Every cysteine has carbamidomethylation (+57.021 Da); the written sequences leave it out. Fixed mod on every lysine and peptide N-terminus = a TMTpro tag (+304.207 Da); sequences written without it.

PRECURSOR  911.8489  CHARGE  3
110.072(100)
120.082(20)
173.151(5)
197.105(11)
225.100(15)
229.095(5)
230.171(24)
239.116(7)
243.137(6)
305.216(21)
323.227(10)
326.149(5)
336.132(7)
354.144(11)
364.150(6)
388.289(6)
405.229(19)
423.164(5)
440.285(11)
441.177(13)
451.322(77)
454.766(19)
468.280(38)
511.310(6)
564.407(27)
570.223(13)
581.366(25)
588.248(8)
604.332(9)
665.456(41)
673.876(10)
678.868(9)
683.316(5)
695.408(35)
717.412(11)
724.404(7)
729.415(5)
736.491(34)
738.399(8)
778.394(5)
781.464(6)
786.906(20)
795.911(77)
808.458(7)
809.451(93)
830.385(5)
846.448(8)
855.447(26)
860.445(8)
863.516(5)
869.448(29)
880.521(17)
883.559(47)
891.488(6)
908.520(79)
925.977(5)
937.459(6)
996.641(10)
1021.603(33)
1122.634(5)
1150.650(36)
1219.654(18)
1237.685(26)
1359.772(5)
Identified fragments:
110.072: imm H
809.451: b4
908.520: b5
451.322: y1
795.911: b11^2
883.559: y5
665.456: y3
468.280: b1
1150.650: b7
695.408: b3
736.491: y4
1021.603: b6
869.448: b12^2
564.407: y2
1237.685: b8
581.366: b2
305.216: whole tag
786.906: b11-H2O^2
120.082: imm F
880.521: a5
225.100: int SH
441.177: int SHTD
354.144: int ESH
440.285: a1
197.105: int SH-CO
996.641: y6
678.868: b9-H2O^2
738.399: b10^2
860.445: b12-H2O^2
336.132: int ESH-H2O
239.116: int HT
243.137: int IE
364.150: int TDF
891.488: b5-NH3
326.149: int SHT
229.095: int NN
Suggested sequence: YLNNVIESHTDFIFATIK (prob. 99%)
Modified residues: only the fixed ones
Bonds covered: 16 of 17
From protein: Isoleucine--tRNA ligase, cytoplasmic (Iars1, Q8BU30)
Location: 1021-1038
Protein's organism: Mus musculus
Neutral mass: 2732.525 Da
Order not shown by the fragments: H9-T10

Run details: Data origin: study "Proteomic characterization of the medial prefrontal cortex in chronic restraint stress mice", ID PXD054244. Source species: Mus musculus. Sample conditions: material: medial prefrontal cortex. Proteolytic enzyme: trypsin. Instrument = Orbitrap Fusion Lumos.